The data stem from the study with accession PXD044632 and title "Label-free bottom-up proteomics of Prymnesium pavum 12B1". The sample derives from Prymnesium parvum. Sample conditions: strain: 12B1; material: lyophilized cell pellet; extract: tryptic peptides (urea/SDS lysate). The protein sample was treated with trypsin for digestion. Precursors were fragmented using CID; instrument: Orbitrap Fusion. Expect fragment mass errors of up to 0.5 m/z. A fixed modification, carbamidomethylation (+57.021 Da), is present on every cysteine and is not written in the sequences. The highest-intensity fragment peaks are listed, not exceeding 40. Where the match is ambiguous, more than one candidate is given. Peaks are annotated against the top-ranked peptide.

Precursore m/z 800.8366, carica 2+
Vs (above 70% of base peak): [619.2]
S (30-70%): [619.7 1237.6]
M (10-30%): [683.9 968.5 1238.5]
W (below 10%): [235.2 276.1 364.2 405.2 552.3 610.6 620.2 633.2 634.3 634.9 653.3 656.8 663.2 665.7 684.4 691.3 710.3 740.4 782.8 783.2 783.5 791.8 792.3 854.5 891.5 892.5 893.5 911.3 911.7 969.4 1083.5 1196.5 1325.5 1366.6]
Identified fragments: 276.1 is y2 +EK; 405.2 is y3 +E; 552.3 is y4 +F; 653.3 is y5 +T; 740.4 is y6 +S; 854.5 is y8 +GG; 911.3 is y9 +G; 968.5 is y10 +G; 1237.6 is y13 +PGD; 619.2 is y13²⁺; 683.9 is y14²⁺ +E; 235.2 is b2 +SF; 364.2 is b3 +E; 633.2 is b6 +PGD; 1196.5 is b13; 1325.5 is b14 +E; 791.8 is precursor-H2O²⁺; 969.4 is y10 isotope; 1238.5 is y13 isotope
Best hit: SFEPGDGGGGSTFEEK
How sure: 0.99
Modified residues: none
Elemental formula: C68H97N17O28
Theoretical neutral mass: 1599.6689 Da
Explained intensity: 70%
Bonds covered: 10 of 15
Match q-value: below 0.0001
Order not fixed by the main ion series: S1-F2, P4-D6, E15-K16